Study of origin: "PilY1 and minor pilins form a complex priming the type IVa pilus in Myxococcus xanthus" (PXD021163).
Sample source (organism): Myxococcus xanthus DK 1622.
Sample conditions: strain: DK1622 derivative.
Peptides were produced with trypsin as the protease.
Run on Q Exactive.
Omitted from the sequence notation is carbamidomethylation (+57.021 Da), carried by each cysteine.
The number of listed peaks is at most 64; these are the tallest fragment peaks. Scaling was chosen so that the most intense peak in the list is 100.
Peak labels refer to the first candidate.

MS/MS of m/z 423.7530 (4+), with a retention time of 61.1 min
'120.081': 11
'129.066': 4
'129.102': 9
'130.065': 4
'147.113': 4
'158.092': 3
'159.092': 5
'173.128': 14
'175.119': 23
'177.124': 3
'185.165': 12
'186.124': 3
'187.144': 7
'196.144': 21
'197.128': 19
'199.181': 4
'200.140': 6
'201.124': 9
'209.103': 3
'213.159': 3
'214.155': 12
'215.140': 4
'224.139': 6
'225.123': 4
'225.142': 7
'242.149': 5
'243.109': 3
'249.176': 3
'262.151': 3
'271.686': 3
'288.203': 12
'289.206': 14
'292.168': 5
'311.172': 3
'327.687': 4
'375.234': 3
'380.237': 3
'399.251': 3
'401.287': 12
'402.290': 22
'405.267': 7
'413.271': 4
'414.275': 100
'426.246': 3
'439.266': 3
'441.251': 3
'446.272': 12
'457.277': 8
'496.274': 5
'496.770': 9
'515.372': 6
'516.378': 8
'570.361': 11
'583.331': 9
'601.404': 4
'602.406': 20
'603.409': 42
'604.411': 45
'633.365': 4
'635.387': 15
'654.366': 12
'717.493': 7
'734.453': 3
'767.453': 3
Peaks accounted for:
y1 +R: 175.119
y2 +S: 262.151
y3 +I: 375.234
y4 +A: 446.272
y5 +H: 583.331
y5++: 292.168
y6 +A: 654.366
y6++: 327.687
y7 +I: 767.453
y8++ +N: 441.251
b2 +AG: 129.066
b5 +KTV: 457.277
b6 +L: 570.361
y1-NH3: 158.092
y9-H2O++: 496.274
y9-NH3++: 496.770
b3-H2O++: 120.081
b5-H2O: 439.266
Hits: {"AGKTVLLQNIAHAISR": 0.99}
Elemental formula: C74H130N24O21
Cleavages seen: 11 of 15
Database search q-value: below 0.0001
Source protein: Transcription termination factor Rho (rho, Q1D0P8)
Location: 184-199
Taxon: Myxococcus xanthus
Precursor neutral mass: 1690.983 Da